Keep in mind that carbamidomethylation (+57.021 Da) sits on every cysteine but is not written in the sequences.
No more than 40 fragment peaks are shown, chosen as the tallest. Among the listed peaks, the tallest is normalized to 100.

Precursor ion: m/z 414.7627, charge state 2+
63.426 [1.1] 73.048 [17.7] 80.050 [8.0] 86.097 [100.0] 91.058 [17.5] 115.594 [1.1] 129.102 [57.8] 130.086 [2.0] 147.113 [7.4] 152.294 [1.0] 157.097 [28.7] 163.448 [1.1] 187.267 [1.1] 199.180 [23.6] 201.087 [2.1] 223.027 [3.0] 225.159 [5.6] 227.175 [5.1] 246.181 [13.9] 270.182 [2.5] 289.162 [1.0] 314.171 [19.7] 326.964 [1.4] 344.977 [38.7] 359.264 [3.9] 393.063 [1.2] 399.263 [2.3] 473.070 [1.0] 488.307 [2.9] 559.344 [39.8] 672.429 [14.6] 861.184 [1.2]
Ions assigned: 86.097: Imm-L/I, 129.102: a(2), 130.086: y(1)-NH3, 147.113: y(1), 157.097: b(2), 246.181: y(2), 672.429: y(6)
What it could be:
1) GVVVLDVK (prob. 0.90)
Molecular formula: C38H69N9O11
Calculated monoisotopic mass: 827.5117 Da
Error: -1.0 ppm
Share of listed intensity explained: 52%
Bond coverage: 3 of 7
Neutral mass: 827.511 Da
Stretches of unproven order: G1-V2, V3-D6

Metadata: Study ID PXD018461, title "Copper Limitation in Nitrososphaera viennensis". The biological source of the sample is Nitrososphaera viennensis EN76. Conditions of this sample: strain: EN76; material: cells; treatment: copper limitation (TETA chelator); time: 13 days; extract: TRIzol protein extract. Proteins were digested with trypsin. The data come from Q Exactive Plus. Fragment m/z values are singly charged equivalents where a charge could be assigned, and as recorded otherwise.